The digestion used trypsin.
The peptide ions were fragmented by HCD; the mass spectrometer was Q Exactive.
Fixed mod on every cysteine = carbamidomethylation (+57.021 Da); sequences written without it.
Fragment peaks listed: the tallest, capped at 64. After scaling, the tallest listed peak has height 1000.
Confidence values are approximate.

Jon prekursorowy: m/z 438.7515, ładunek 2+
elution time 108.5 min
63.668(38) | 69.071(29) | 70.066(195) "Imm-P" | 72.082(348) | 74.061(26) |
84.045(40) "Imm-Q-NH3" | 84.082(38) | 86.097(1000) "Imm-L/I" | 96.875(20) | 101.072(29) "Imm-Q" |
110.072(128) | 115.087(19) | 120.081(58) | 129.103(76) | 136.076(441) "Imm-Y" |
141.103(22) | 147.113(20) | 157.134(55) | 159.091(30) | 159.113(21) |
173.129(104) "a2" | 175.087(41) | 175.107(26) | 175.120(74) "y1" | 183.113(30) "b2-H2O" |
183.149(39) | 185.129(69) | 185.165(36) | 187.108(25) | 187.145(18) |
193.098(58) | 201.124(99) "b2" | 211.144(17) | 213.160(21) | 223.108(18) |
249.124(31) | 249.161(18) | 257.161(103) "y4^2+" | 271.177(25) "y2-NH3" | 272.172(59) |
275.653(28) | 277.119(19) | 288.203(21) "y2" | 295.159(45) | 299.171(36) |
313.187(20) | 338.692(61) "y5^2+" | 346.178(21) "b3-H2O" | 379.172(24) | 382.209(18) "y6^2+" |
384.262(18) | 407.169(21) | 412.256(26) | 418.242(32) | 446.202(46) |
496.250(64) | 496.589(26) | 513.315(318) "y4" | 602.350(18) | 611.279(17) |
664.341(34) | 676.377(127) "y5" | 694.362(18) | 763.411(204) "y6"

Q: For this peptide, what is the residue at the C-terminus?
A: That is arginine (R).

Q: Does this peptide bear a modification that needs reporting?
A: No, nothing to report.

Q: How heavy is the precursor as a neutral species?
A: 875.488 Da, which is the difference m/z − 1.00728 multiplied by 2.

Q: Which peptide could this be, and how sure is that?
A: ISYPQLR
Posterior probability: 95%

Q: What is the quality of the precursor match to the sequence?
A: Theoretical m/z 438.7505; mass error +2.2 ppm.

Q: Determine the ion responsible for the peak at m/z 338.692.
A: You are looking at y5^2+ at m/z 338.692, which corresponds to the last 5 residues (YPQLR), charge 2+.

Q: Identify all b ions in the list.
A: b2.